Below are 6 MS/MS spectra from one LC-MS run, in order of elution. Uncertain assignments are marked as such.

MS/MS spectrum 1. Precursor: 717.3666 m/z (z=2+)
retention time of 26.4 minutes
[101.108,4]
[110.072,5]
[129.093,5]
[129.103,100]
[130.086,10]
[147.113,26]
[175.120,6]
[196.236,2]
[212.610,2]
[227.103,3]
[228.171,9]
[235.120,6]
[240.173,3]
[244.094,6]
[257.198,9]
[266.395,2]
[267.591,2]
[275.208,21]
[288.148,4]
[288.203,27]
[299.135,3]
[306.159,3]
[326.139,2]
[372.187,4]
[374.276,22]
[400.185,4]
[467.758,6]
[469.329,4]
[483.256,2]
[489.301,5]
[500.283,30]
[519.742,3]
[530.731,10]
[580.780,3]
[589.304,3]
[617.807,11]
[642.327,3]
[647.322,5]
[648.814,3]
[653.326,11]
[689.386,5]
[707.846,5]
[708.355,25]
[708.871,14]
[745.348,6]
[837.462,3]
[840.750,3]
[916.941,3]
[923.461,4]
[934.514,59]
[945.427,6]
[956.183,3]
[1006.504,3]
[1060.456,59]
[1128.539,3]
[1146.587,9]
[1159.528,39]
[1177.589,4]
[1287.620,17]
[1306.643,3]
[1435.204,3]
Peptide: LGSSERDAEDVKK
How sure: 0.90
Precursor mass error: +2.0 ppm
Peak assignments:
m/z 129.103: y(1)-18
m/z 1060.456: b(10)
m/z 1159.528: b(11)
m/z 147.113: y(1)
m/z 708.355: parent-18^2
m/z 374.276: y(3)
m/z 275.208: y(2)
m/z 1287.620: b(12)
m/z 530.731: b(10)^2
m/z 130.086: y(1)-17
m/z 945.427: b(9)
m/z 745.348: b(7)
m/z 689.386: y(6)
m/z 489.301: y(4)
m/z 400.185: b(8)-17^2
m/z 101.108: immonium K
Further peaks fit a co-eluting peptide: KKQDPPVTHDLR, charge 2, m/z 717.39; its peaks: y(1) 175.120, b(2) 257.198, y(2) 288.203, b(4) 500.283, y(7) 837.462, y(8) 934.514, b(10) 1146.587, y(10) 1177.589

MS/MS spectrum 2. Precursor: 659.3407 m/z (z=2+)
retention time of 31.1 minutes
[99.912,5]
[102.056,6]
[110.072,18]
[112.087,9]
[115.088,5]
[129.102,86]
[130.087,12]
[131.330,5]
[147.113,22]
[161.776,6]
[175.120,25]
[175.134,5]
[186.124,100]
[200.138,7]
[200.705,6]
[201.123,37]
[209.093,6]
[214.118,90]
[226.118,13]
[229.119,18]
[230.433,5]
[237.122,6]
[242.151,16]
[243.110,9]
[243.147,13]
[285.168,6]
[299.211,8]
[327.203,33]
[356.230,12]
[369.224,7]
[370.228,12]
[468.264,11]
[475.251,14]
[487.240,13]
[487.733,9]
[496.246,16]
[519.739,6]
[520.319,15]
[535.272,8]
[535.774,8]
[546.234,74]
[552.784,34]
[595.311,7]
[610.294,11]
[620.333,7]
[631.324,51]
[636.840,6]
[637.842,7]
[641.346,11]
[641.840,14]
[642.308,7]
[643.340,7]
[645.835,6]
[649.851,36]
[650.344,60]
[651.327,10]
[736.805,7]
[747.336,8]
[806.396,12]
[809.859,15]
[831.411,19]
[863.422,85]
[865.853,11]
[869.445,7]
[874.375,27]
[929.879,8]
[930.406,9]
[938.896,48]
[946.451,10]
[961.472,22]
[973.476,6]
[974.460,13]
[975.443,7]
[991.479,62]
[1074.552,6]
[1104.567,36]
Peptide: NVLQGGESTKER
How sure: 0.99
Precursor mass error: -1.2 ppm
Peak assignments:
m/z 186.124: a(2)
m/z 214.118: b(2)
m/z 863.422: y(8)
m/z 991.479: y(9)
m/z 650.344: parent-18^2
m/z 1104.567: y(10)
m/z 552.784: y(10)^2
m/z 327.203: b(3)
m/z 175.120: y(1)
m/z 242.151: int. LQ
m/z 496.246: y(9)^2
m/z 974.460: y(9)-17
m/z 487.240: y(9)-18^2
m/z 806.396: y(7)
m/z 243.110: int. QGG
m/z 487.733: y(9)-17^2
m/z 112.087: immonium R-17
m/z 299.211: a(3)
m/z 620.333: y(5)
m/z 973.476: y(9)-18
m/z 102.056: immonium E

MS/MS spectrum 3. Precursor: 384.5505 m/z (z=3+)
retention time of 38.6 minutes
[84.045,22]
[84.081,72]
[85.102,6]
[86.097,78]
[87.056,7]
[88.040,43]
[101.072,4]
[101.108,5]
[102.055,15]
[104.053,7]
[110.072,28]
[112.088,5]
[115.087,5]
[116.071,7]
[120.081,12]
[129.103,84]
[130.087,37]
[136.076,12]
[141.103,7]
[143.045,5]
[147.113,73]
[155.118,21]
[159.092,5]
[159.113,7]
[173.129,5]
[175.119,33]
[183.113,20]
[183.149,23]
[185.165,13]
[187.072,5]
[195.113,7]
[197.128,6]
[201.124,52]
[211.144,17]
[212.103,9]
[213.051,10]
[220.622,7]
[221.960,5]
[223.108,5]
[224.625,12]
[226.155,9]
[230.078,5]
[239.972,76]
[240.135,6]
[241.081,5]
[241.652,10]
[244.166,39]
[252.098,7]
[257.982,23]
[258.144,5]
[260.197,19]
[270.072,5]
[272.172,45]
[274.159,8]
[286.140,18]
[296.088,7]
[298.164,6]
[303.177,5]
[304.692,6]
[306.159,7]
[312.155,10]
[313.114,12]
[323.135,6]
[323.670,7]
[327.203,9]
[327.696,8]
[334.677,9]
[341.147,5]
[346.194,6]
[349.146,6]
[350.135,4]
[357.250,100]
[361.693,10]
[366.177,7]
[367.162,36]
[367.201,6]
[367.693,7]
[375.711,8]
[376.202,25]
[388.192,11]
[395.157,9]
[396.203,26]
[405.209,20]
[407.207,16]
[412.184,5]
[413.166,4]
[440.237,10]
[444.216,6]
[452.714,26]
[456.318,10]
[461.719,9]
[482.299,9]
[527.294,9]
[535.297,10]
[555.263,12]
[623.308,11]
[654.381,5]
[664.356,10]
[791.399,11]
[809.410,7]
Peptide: HRTPMVSVPK
How sure: 0.99
Precursor mass error: +1.4 ppm
Peak assignments:
m/z 129.103: y(1)-18
m/z 147.113: y(1)
m/z 84.081: immonium K-17
m/z 244.166: y(2)
m/z 130.087: y(1)-17
m/z 110.072: immonium H
m/z 396.203: b(7)-18^2
m/z 405.209: b(7)^2
m/z 623.308: b(5)
m/z 791.399: b(7)-18
m/z 312.155: b(5)^2
m/z 361.693: b(6)^2
m/z 226.155: y(2)-18
m/z 104.053: immonium M
m/z 809.410: b(7)
m/z 101.108: immonium K
m/z 112.088: immonium R-17

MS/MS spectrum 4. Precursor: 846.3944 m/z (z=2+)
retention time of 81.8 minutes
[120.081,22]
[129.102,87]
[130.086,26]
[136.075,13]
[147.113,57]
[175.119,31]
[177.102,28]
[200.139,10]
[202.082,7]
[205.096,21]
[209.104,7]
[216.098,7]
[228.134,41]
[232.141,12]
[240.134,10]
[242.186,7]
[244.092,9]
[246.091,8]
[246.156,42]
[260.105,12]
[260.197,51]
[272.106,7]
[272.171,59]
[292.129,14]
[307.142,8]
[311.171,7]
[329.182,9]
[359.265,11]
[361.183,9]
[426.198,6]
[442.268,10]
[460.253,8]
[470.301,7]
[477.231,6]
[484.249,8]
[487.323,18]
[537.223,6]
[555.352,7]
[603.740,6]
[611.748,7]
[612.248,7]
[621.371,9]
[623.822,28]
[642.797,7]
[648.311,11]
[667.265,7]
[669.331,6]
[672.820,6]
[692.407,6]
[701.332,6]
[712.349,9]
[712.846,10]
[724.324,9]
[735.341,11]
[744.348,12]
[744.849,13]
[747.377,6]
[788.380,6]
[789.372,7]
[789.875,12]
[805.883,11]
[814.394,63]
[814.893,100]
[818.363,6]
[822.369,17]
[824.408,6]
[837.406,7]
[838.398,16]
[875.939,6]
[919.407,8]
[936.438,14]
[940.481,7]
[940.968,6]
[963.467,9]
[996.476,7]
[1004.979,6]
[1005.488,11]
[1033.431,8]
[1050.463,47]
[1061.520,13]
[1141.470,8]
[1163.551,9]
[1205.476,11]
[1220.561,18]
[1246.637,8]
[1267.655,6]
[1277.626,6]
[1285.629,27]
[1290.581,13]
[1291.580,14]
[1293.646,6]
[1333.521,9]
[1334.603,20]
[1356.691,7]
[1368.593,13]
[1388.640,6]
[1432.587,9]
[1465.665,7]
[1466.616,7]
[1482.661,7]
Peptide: GFSGGMKDM[+15.9949]YDQVLK
How sure: 0.60
Competing matches: GFSGGM[+15.9949]KDMYDQVLK, probability 0.35
These differ only in where the modification sits.
Peak assignments under the best match:
m/z 814.893: parent-64^2 M+1
m/z 129.102: y(1)-18
m/z 814.394: parent-64^2
m/z 147.113: y(1)
m/z 260.197: y(2)
m/z 177.102: a(2)
m/z 130.086: y(1)-17
m/z 120.081: immonium F
m/z 205.096: b(2)
m/z 487.323: y(4)
m/z 292.129: b(3)
m/z 744.849: y(13)^2 M+1
m/z 136.075: immonium Y
m/z 1368.593: b(13)-64
m/z 744.348: y(13)^2
m/z 735.341: y(13)-18^2
m/z 359.265: y(3)
m/z 712.846: y(13)-64^2 M+1
m/z 712.349: y(13)-64^2
m/z 1333.521: b(12)
m/z 1432.587: b(13)
m/z 246.091: int. GGM
m/z 470.301: y(4)-17
m/z 242.186: y(2)-18
m/z 667.265: b(12)^2
m/z 202.082: int. SGG

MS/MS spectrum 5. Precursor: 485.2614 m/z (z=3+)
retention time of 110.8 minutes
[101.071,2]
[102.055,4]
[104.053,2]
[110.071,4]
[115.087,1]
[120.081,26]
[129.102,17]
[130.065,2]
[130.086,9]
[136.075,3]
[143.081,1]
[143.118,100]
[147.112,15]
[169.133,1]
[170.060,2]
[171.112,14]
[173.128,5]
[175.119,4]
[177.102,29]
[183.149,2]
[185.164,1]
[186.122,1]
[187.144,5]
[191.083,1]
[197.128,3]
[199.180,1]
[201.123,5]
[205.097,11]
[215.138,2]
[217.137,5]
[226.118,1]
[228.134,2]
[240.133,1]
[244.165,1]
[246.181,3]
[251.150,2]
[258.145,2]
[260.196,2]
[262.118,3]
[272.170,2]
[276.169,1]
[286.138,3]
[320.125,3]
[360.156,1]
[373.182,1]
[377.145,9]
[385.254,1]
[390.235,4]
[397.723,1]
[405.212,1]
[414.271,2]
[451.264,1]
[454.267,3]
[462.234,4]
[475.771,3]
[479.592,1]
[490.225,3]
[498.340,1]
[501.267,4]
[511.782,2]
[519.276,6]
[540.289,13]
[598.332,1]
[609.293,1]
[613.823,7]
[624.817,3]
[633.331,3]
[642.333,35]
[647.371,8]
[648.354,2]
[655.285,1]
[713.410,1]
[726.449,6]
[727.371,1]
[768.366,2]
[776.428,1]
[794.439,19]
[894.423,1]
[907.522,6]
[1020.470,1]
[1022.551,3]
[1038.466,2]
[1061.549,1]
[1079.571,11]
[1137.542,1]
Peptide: GIGFGDIFKEGSVK
How sure: 0.99
Precursor mass error: +0.7 ppm
Peak assignments:
m/z 143.118: a(2)
m/z 642.333: y(12)^2
m/z 177.102: int. GF-28
m/z 120.081: immonium F
m/z 794.439: y(7)
m/z 129.102: y(1)-18
m/z 147.112: y(1)
m/z 171.112: b(2)
m/z 540.289: y(10)^2
m/z 205.097: int. GF
m/z 1079.571: y(10)
m/z 130.086: y(1)-17
m/z 377.145: int. GFGD
m/z 647.371: y(6)
m/z 613.823: y(11)^2
m/z 519.276: y(5)
m/z 907.522: y(8)
m/z 390.235: y(4)
m/z 462.234: int. FKEG
m/z 501.267: y(5)-18
m/z 102.055: immonium E
m/z 262.118: int. GFG
m/z 454.267: y(8)^2
m/z 286.138: int. GDI
m/z 246.181: y(2)
m/z 320.125: int. FGD
m/z 633.331: y(12)-18^2
m/z 1022.551: y(9)
m/z 228.134: b(3)
m/z 511.782: y(9)^2
m/z 258.145: int. KE
m/z 276.169: int. FK
m/z 405.212: int. FKE
m/z 397.723: y(7)^2
m/z 776.428: y(7)-18
m/z 240.133: int. KE-18
Further peaks fit a co-eluting peptide: MIDLIIPR, charge 2, m/z 485.79; its peaks: y(1) 175.119, y(2) 272.170, b(3) 360.156, y(3) 385.254, y(4) 498.340, y(6) 726.449

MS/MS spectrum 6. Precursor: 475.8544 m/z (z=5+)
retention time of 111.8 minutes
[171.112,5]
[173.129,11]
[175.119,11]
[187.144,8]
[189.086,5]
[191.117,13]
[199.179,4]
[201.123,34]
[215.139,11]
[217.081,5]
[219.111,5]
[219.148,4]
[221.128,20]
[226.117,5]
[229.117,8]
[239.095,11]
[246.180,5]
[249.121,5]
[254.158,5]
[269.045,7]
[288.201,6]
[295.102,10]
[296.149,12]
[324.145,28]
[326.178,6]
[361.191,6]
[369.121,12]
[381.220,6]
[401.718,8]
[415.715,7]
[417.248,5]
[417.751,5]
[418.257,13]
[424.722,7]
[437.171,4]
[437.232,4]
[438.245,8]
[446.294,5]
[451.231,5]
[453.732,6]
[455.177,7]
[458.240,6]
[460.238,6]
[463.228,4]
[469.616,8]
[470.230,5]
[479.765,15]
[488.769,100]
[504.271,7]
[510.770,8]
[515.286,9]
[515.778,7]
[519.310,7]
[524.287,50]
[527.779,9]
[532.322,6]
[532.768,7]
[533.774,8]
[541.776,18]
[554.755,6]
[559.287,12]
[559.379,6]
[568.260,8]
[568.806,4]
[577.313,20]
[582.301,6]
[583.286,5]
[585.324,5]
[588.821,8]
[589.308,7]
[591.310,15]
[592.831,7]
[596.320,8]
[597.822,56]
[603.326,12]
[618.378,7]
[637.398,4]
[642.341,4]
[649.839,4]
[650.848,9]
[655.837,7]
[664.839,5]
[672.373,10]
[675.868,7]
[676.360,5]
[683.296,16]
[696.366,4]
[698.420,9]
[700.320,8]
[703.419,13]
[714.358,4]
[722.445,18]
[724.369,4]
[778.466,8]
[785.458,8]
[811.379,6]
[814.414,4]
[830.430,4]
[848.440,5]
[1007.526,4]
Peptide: HWMLDKLTGVFAPRPSTGPHK
How sure: 0.99
Precursor mass error: -0.5 ppm
Peak assignments:
m/z 488.769: y(9)^2
m/z 597.822: y(11)^2
m/z 524.287: y(10)^2
m/z 201.123: int. LD-28
m/z 324.145: b(2)
m/z 541.776: b(9)^2
m/z 683.296: b(5)
m/z 591.310: b(10)^2
m/z 479.765: y(9)-18^2
m/z 191.117: y(3)^2
m/z 603.326: y(17)^3
m/z 296.149: a(2)
m/z 215.139: int. LT
m/z 515.286: y(10)-18^2
m/z 568.260: b(4)
m/z 229.117: int. LD
m/z 438.245: y(4)
m/z 588.821: y(11)-18^2
m/z 187.144: int. LT-28
m/z 455.177: b(3)
m/z 675.868: y(13)^2
m/z 655.837: b(11)-18^2
m/z 532.768: b(9)-18^2
m/z 515.778: y(10)-17^2
m/z 589.308: y(11)-17^2
m/z 811.379: b(6)
m/z 453.732: b(7)-18^2
m/z 381.220: y(3)
m/z 326.178: y(9)^3
m/z 582.301: b(10)-18^2
m/z 219.111: int. FA
m/z 664.839: b(11)^2
m/z 189.086: int. ST
m/z 254.158: int. PR
m/z 1007.526: b(8)-18
m/z 437.171: b(3)-18

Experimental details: The study covers Homo sapiens and Mus musculus. Proteolytic enzyme: trypsin. Acquired on Q Exactive.